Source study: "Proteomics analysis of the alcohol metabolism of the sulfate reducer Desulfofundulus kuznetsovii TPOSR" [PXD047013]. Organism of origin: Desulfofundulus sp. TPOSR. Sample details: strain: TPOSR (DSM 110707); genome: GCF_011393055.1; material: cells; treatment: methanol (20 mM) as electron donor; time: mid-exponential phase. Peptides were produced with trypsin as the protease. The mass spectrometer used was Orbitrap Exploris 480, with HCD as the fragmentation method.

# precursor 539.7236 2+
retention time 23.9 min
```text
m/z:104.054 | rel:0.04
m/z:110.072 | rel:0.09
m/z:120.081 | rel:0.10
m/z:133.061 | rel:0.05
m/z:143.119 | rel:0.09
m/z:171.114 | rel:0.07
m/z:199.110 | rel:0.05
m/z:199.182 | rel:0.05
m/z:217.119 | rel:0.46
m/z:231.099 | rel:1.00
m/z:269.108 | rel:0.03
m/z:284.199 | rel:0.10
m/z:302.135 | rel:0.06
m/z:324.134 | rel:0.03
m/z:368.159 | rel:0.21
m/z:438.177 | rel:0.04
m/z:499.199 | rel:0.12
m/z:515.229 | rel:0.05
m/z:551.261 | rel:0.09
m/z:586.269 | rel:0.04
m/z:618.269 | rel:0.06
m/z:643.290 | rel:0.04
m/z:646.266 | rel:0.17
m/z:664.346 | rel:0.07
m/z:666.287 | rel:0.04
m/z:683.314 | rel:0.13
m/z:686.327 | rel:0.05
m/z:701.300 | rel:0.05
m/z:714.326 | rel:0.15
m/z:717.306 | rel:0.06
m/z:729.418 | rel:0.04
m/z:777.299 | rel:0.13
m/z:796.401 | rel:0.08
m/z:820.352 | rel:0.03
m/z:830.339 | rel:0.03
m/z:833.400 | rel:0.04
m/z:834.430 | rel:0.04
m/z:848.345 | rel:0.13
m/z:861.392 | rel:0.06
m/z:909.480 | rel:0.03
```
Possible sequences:
1) TEHMFMAPD (99%)
Mods: none
Theoretical neutral mass: 1077.4260 Da
Matched intensity: 52%
Cleavages seen: 6 of 8
Source protein: Pyruvate, phosphate dikinase (SAMN02745219_00017, A0A1M6A5N3)
Observed mass: 1077.433 Da
Residues whose order the peaks leave open: T1-E2, P8-D9
Identified fragments: M immonium 104.05, H immonium 110.07, F immonium 120.08, b2 231.10, int(HM) 269.11, y3 302.14, b3 368.16, b4 499.20, a5 618.27, b5 646.27, b6 777.30, a7 820.35, b7-H2O 830.34, b7 848.35